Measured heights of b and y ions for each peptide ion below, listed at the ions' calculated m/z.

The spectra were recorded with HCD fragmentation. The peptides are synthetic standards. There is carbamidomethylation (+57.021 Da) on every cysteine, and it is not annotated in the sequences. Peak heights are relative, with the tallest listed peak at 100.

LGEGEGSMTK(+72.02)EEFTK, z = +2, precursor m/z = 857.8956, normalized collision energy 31
> (147.113,37.6) (y1)
> (171.113,64.7) (b2)
> (248.160,29.4) (y2)
> (300.155,36.3) (b3)
> (357.177,15.8) (b4)
> (395.229,32.3) (y3)
> (477.743,1.7) (y7(2+))
> (486.219,17.7) (b5)
> (524.271,35.4) (y4)
> (543.263,4.4) (y8(2+))
> (586.779,1.9) (y9(2+))
> (630.273,4.6) (b7)
> (653.314,51.9) (y5)
> (679.811,2.4) (y11(2+))
> (708.322,6.8) (y12(2+))
> (761.313,3.6) (b8)
> (772.843,6.5) (y13(2+))
> (784.843,0.8) (b14(2+))
> (801.354,5.0) (y14(2+))
> (853.430,36.1) (y6)
> (862.361,1.2) (b9)
> (954.478,71.1) (y7)
> (1062.477,0.3) (b10)
> (1085.518,42.0) (y8)
> (1172.550,32.0) (y9)
> (1229.572,100.0) (y10)
> (1358.614,21.9) (y11)
> (1415.636,30.5) (y12)
> (1467.631,0.7) (b13)
> (1544.678,5.7) (y13)
> (1601.700,5.6) (y14)

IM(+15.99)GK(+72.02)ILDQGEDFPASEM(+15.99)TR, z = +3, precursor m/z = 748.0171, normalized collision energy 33
> (175.119,23.0) (y1)
> (261.127,12.1) (b2)
> (276.167,3.0) (y2)
> (318.148,3.6) (b3)
> (404.187,55.2) (y7(2+))
> (477.721,7.0) (y8(2+))
> (518.264,36.7) (b4)
> (552.245,4.3) (y4)
> (631.348,33.3) (b5)
> (639.277,25.8) (y5)
> (710.314,27.8) (y6)
> (744.432,12.1) (b6)
> (807.367,100.0) (y7)
> (859.459,11.4) (b7)
> (954.435,17.5) (y8)
> (987.518,8.2) (b8)
> (1069.462,9.7) (y9)
> (1255.526,6.0) (y11)
> (1288.609,9.9) (b11)

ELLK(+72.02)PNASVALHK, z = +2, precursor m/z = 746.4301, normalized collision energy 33
> (147.113,13.3) (y1)
> (243.134,21.1) (b2)
> (284.172,8.7) (y2)
> (356.218,4.1) (b3)
> (397.256,4.4) (y3)
> (420.240,2.5) (y8(2+))
> (468.293,6.3) (y4)
> (468.767,2.8) (y9(2+))
> (556.334,1.8) (b4)
> (567.361,1.8) (y5)
> (568.825,8.3) (y10(2+))
> (625.367,2.7) (y11(2+))
> (654.393,3.5) (y6)
> (725.430,4.6) (y7)
> (839.473,5.0) (y8)
> (936.526,100.0) (y9)
> (1095.604,0.9) (b10)
> (1136.642,8.3) (y10)
> (1249.726,4.3) (y11)

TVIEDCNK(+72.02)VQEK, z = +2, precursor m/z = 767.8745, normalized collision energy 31
> (147.113,30.0) (y1)
> (201.123,100.0) (b2)
> (314.207,6.3) (b3)
> (404.214,25.0) (y3)
> (409.224,3.0) (y6(2+))
> (443.250,1.6) (b4)
> (503.282,46.4) (y4)
> (558.277,3.4) (b5)
> (667.816,7.9) (y10(2+))
> (703.398,25.8) (y5)
> (718.308,3.3) (b6)
> (817.441,14.4) (y6)
> (1092.499,4.7) (y8)
> (1221.542,1.3) (y9)
> (1334.626,3.7) (y10)

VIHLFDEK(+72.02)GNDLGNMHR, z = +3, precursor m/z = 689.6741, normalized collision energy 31
> (175.119,100.0) (y1)
> (213.160,2.5) (b2)
> (307.645,0.7) (y5(2+))
> (350.219,39.5) (b3)
> (363.203,1.2) (b6(2+))
> (364.187,6.0) (y6(2+))
> (421.701,8.8) (y7(2+))
> (427.724,2.5) (b7(2+))
> (443.218,5.6) (y3)
> (463.303,10.5) (b4)
> (478.722,8.9) (y8(2+))
> (556.293,6.0) (b9(2+))
> (557.261,24.2) (y4)
> (610.371,5.5) (b5)
> (613.314,20.2) (b10(2+))
> (614.283,38.8) (y5)
> (725.398,8.5) (b6)
> (727.367,7.5) (y6)
> (727.370,7.5) (b12(2+))
> (802.860,6.5) (y13(2+))
> (842.394,9.8) (y7)
> (854.441,8.1) (b7)
> (859.402,2.1) (y14(2+))
> (878.422,1.1) (b15(2+))
> (927.931,5.5) (y15(2+))
> (956.437,8.6) (y8)
> (1013.458,10.5) (y9)
> (1054.557,4.1) (b8)
> (1111.578,5.8) (b9)
> (1213.574,1.2) (y10)
> (1225.621,7.0) (b10)
> (1340.648,2.7) (b11)

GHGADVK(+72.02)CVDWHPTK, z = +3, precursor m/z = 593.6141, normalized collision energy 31
> (147.113,61.0) (y1)
> (195.088,100.0) (b2)
> (248.160,19.6) (y2)
> (269.124,2.7) (b6(2+))
> (334.679,3.8) (y5(2+))
> (345.213,46.0) (y3)
> (392.193,3.8) (y6(2+))
> (438.173,17.9) (b5)
> (482.272,18.7) (y4)
> (521.742,1.9) (y8(2+))
> (537.242,41.0) (b6)
> (668.352,17.0) (y5)
> (737.358,17.4) (b7)
> (783.378,47.8) (y6)
> (792.877,9.9) (y13(2+))
> (882.447,15.1) (y7)
> (1297.563,1.2) (b11)

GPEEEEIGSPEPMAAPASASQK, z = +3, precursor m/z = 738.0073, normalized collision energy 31
> (138.089,1.0) (y2(2+))
> (147.113,16.4) (y1)
> (155.081,13.0) (b2)
> (275.171,3.1) (y2)
> (284.124,5.5) (b3)
> (296.158,1.5) (y6(2+))
> (344.685,18.0) (y7(2+))
> (362.203,7.4) (y3)
> (413.167,12.0) (b4)
> (433.241,6.1) (y4)
> (520.273,15.9) (y5)
> (529.769,33.6) (y11(2+))
> (591.310,11.0) (y6)
> (594.290,3.4) (y12(2+))
> (642.816,4.3) (y13(2+))
> (671.252,5.9) (b6)
> (686.332,0.3) (y14(2+))
> (688.362,100.0) (y7)
> (714.843,2.0) (y15(2+))
> (759.400,35.1) (y8)
> (771.385,2.5) (y16(2+))
> (784.336,17.5) (b7)
> (830.437,31.3) (y9)
> (841.357,3.3) (b8)
> (928.389,13.3) (b9)
> (961.477,13.9) (y10)
> (1025.442,1.7) (b10)
> (1029.470,1.5) (y20(2+))
> (1058.530,36.6) (y11)
> (1154.485,18.2) (b11)
> (1251.538,0.4) (b12)
> (1284.625,2.2) (y13)
> (1382.578,1.1) (b13)
> (1524.652,0.2) (b15)